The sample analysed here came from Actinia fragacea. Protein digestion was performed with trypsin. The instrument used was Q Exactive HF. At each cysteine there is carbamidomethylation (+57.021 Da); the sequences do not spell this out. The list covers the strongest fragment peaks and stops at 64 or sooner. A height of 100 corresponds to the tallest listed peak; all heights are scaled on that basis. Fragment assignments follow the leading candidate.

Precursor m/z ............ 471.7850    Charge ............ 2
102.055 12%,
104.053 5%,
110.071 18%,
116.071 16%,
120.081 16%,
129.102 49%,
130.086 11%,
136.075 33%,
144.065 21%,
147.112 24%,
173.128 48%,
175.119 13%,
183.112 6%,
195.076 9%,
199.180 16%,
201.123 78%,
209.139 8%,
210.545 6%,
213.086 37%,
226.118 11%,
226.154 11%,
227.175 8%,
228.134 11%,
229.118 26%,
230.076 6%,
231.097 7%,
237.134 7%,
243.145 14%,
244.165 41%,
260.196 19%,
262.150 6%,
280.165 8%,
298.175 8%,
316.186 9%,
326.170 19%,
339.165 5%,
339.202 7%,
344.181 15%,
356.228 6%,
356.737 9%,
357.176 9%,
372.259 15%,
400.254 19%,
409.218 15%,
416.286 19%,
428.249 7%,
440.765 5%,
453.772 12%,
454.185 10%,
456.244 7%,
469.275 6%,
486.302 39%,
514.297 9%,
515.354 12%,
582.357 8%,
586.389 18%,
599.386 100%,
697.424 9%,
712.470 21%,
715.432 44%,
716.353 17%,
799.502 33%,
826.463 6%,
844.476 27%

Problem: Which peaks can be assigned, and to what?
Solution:
- y1, 147.112
- y2, 244.165
- y3, 372.259
- y4, 486.302
- y5, 599.386
- y6, 712.470
- y6^2, 356.737
- y7, 799.502
- y7^2, 400.254
- b1, 144.065
- b2, 231.097
- b3, 344.181
- y1-H2O, 129.102
- y1-NH3, 130.086
- y2-H2O, 226.154
- y4-NH3, 469.275
- y5-NH3, 582.357
- b2-H2O, 213.086
- b3-H2O, 326.170
- a1, 116.071
- a3, 316.186
- int(LNK), 356.228
- int(SLLN), 428.249

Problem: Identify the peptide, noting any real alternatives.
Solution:
  (+42.01)-TSLLNKPK (0.99)

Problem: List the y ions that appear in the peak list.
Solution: y1, y2, y3, y4, y5, y6 and y7.

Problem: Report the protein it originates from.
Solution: Small nuclear ribonucleoprotein Sm D2 (LOC116288406, A0A6P8H6S3, Actinia tenebrosa), residues 2 to 9.